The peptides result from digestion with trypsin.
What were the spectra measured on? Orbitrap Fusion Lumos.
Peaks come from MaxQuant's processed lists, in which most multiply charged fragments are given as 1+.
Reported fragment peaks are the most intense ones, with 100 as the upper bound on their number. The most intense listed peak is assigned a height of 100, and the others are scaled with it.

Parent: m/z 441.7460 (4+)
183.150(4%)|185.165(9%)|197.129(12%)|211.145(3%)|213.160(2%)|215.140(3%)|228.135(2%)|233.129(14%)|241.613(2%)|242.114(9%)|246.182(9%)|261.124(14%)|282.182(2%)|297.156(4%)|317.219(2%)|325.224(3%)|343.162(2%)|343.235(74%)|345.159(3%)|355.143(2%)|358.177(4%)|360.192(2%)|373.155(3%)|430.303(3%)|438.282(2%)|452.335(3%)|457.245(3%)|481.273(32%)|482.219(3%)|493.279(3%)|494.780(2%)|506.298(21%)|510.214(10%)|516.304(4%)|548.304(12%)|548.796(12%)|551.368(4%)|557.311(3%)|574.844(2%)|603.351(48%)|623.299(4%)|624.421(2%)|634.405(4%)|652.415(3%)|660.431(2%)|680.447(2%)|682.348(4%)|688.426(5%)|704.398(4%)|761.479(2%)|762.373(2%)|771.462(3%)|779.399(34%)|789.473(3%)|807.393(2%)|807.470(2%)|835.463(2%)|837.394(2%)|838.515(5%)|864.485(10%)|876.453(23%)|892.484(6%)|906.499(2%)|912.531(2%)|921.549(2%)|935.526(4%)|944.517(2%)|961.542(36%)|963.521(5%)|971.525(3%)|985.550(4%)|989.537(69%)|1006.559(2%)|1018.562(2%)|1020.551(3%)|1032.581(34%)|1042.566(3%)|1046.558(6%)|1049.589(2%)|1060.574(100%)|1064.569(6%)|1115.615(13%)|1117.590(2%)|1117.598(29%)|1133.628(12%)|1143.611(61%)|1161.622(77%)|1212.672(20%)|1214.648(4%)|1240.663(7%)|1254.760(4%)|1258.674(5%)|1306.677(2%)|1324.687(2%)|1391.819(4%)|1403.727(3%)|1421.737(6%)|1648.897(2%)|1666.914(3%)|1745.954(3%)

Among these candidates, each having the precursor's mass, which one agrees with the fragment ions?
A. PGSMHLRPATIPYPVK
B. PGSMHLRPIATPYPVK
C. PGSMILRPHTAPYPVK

Choice B (PGSMHLRPIATPYPVK).

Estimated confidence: high, 99%
Ions assigned: 183.150: internal PI-CO; 197.129: internal PV; 211.145: internal PI; 233.129: internal PY-CO; 242.114: b3; 246.182: y2; 261.124: internal PY; 282.182: internal PIA; 325.224: y3-H2O; 343.235: y3; 345.159: a4; 355.143: b4-H2O; 358.177: internal PYP; 360.192: internal YPV; 373.155: b4; 438.282: internal RPIA; 457.245: internal PYPV; 482.219: a5; 506.298: y4; 510.214: b5; 603.351: y5; 623.299: b6; 704.398: y6; 762.373: b7-NH3; 779.399: b7; 876.453: b8; 961.542: a9; 971.525: b9-H2O; 989.537: b9; 1032.581: a10; 1042.566: b10-H2O; 1060.574: b10; 1133.628: a11; 1143.611: b11-H2O; 1161.622: b11; 1240.663: b12-H2O; 1254.760: y11; 1258.674: b12; 1391.819: y12; 1403.727: b13-H2O; 1421.737: b13; 1648.897: y15-H2O; 1666.914: y15